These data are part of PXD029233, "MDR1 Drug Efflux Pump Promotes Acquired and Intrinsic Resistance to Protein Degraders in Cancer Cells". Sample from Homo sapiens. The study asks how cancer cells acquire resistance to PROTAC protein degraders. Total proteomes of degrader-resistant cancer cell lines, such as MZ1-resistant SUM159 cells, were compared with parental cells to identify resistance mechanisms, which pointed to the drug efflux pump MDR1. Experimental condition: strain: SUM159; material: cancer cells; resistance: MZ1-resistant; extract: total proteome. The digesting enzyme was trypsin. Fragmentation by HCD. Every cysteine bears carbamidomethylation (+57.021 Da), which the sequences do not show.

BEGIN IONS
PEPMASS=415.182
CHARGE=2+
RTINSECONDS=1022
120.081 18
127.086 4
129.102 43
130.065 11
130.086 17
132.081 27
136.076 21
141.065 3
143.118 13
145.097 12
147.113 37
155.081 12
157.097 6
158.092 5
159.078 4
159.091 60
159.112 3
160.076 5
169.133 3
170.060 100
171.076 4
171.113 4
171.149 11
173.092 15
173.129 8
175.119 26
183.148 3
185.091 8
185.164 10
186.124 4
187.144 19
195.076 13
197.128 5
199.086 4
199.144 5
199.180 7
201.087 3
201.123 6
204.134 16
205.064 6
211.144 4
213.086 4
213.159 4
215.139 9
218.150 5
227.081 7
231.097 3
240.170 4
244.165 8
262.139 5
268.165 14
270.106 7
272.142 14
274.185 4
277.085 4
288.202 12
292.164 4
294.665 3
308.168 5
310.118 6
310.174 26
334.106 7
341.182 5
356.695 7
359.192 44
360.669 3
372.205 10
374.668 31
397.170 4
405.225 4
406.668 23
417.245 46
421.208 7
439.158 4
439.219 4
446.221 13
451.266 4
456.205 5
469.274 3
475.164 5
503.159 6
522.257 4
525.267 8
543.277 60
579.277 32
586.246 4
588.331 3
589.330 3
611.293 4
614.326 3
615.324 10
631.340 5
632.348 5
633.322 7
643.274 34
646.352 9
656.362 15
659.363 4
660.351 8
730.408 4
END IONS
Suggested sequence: M(ox)EGHDPK - 0.90
Matched intensity: 17% | Cleavages seen: 5 of 6 | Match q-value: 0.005 | Protein: Isoform 2 of Heterogeneous nuclear ribonucleoprotein A3 (HNRNPA3, P51991-2) | Location: 1-7 | Neutral mass: 828.349 Da
Peak identities:
y1 147.11
y2 244.17
y3 359.19
b2 277.09
b3 334.11
y1-18 129.10
y1-17 130.09
y3-18 341.18
b2-64 213.09
b3-64 270.11
b4-18^2 227.08
precursor-17^2 406.67